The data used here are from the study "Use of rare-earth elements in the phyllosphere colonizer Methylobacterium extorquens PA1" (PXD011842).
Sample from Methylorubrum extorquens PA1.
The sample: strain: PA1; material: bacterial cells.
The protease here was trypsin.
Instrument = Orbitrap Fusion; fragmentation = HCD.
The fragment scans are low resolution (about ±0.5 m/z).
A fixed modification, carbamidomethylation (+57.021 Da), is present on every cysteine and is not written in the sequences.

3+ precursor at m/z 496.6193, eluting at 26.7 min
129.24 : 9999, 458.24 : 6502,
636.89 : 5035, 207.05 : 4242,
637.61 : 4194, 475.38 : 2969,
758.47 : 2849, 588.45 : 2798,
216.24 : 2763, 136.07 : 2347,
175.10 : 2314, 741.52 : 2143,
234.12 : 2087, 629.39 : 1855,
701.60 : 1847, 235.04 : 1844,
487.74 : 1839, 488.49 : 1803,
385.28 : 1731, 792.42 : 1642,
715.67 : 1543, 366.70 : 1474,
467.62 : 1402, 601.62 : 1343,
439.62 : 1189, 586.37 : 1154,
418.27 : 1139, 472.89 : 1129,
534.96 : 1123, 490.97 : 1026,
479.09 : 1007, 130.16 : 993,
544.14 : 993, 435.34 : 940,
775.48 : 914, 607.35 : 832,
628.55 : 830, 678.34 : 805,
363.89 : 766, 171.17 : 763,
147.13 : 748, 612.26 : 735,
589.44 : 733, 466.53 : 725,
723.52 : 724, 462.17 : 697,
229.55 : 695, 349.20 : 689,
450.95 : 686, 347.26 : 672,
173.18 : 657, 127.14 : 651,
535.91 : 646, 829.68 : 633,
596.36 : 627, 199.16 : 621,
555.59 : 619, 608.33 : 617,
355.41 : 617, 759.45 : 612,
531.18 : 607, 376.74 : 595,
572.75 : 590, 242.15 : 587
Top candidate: SKADQEKLGIALSK 99%
Chemical formula: C64H114N18O22 | Error: +0.4 ppm | Matched intensity: 35% | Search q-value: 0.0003 | Source protein: Elongation factor G (fusA, A9W4P8) | Location: 416-429 | Species: Methylorubrum extorquens | Observed mass: 1486.836 Da
Explained peaks: 129.24 y1-H2O; 636.89 y12++; 588.45 y6; 216.24 b2; 234.12 y2; 701.60 y7; 385.28 b4-NH3 or b7-H2O++; 601.62 y11++; 418.27 y4; 490.97 p-H2O+++; 544.14 y10++; 147.13 y1; 589.44 y6 isotope; 450.95 b8++; 347.26 y3; 829.68 y8; 199.16 b2-NH3